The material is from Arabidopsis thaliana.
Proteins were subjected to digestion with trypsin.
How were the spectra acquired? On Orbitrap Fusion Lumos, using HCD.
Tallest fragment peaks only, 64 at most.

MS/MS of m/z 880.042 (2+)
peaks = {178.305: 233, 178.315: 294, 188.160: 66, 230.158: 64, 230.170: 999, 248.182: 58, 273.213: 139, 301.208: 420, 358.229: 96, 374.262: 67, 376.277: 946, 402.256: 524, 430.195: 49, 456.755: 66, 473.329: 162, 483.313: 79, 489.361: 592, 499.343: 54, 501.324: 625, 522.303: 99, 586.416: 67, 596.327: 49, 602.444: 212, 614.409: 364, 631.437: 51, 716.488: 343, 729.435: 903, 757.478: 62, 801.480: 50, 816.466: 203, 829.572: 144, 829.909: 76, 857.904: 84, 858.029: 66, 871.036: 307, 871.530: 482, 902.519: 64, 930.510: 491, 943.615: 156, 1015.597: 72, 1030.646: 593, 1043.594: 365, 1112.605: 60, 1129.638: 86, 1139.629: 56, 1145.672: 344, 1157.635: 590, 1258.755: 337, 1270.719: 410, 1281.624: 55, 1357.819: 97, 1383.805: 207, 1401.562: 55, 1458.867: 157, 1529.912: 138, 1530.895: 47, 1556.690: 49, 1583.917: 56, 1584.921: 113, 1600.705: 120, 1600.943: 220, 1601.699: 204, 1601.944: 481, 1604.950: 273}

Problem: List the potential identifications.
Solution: (tmt)-ATVLDSNLNIIK(tmt)
Conf.: very strong
Other candidates: none found

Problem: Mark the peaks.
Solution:
m/z 376.277: y1 +K(tmt)
m/z 489.361: y2 +I
m/z 602.444: y3 +I
m/z 716.488: y4 +N
m/z 829.572: y5 +L
m/z 943.615: y6 +N
m/z 1030.646: y7 +S
m/z 1145.672: y8 +D
m/z 1258.755: y9 +L
m/z 1357.819: y10 +V
m/z 1458.867: y11 +T
m/z 301.208: b1 +(tmt)-A
m/z 402.256: b2 +T
m/z 501.324: b3 +V
m/z 614.409: b4 +L
m/z 729.435: b5 +D
m/z 816.466: b6 +S
m/z 930.510: b7 +N
m/z 1043.594: b8 +L
m/z 1157.635: b9 +N
m/z 1270.719: b10 +I
m/z 1383.805: b11 +I
m/z 483.313: b3-H2O
m/z 1139.629: b9-H2O
m/z 273.213: a1
m/z 374.262: a2
m/z 473.329: a3
m/z 586.416: a4
m/z 902.519: a7
m/z 1015.597: a8
m/z 1129.638: a9
m/z 871.036: precursor-H2O^2
m/z 871.530: precursor-NH3^2
m/z 430.195: LDSN internal
m/z 230.170: tag ion

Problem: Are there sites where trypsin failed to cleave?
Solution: Count: 0.

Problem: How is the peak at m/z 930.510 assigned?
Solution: For m/z 930.510, the assignment is b7: the first 7 residues (ATVLDSN), charge 1+.